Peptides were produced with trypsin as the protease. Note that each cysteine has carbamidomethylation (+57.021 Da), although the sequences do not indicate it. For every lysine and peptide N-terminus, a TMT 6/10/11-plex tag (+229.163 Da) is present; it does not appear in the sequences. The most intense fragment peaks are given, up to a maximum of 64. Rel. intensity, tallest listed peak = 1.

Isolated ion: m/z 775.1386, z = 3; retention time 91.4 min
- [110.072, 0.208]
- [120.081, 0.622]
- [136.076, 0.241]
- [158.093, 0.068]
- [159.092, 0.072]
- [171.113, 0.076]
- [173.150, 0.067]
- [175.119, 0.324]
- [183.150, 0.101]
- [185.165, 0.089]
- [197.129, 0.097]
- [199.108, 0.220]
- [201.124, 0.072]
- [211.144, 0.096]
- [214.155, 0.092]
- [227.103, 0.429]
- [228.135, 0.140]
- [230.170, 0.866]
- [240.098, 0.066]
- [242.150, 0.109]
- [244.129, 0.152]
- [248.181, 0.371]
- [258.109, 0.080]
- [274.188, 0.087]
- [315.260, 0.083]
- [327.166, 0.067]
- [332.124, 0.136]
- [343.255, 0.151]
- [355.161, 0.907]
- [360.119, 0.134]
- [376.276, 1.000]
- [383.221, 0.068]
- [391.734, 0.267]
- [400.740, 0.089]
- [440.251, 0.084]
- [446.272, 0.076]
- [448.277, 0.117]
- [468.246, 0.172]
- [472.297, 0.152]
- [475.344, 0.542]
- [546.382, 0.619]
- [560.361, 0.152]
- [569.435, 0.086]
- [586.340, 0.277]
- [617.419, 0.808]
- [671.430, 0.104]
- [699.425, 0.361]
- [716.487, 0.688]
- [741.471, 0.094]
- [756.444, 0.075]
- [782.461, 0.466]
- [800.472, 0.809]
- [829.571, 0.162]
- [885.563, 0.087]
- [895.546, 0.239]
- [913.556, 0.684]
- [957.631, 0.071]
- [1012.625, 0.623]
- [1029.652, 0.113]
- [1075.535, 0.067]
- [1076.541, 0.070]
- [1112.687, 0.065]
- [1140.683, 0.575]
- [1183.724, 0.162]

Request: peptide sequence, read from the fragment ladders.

The precursor ion at m/z 775.1386 carries charge 3+, so its neutral mass is 2322.394 Da.

y ions: C-terminus first, starting mass water plus a proton (19.018):
y1 376.276: +357.258 = K(+229.16)
y2 475.344: +99.068 = V
y3 546.382: +71.038 = A
y4 617.419: +71.037 = A
y5 716.487: +99.068 = V
y6 829.571: +113.084 = L/I
y7 957.631: +128.060 = Q
y9 1183.724: +226.093 = a gap, perhaps E + P
Final y -> MH+: 1139.68 = residues left unassigned

b ions read from the N-terminal end; the starting point is a proton (1.007):
b1 343.255: +342.248 = L/I with the terminal +229.16
b2 472.297: +129.042 = E
b3 586.340: +114.043 = N
b4 699.425: +113.085 = L/I
b5 800.472: +101.047 = T
b6 913.556: +113.084 = L/I
b7 1012.625: +99.069 = V
b8 1140.683: +128.058 = Q

Partial sequence: LENLTLVQ(226.093 Da)QLVAAVK. L is written for L/I.

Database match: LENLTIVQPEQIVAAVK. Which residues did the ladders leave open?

226.093: PE, 226.095 by calculation
Peptide mass: 2322.393 Da (calculated).

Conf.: 99%
Fragment assignments:
171.11,int VA
199.11,int PE-28
214.16,int QI-28
227.10,int PE
228.14,int NL
230.17,whole tag
240.10,int EQ-18
242.15,int QI
258.11,int EQ
315.26,a1
343.26,b1
355.16,int QPE
376.28,y1
468.25,int PEQI
472.30,b2
475.34,y2
546.38,y3
586.34,b3
617.42,y4
671.43,a4
699.43,b4
716.49,y5
782.46,b5-18
800.47,b5
829.57,y6
885.56,a6
895.55,b6-18
913.56,b6
957.63,y7
1012.63,b7
1112.69,a8
1140.68,b8
1183.72,y9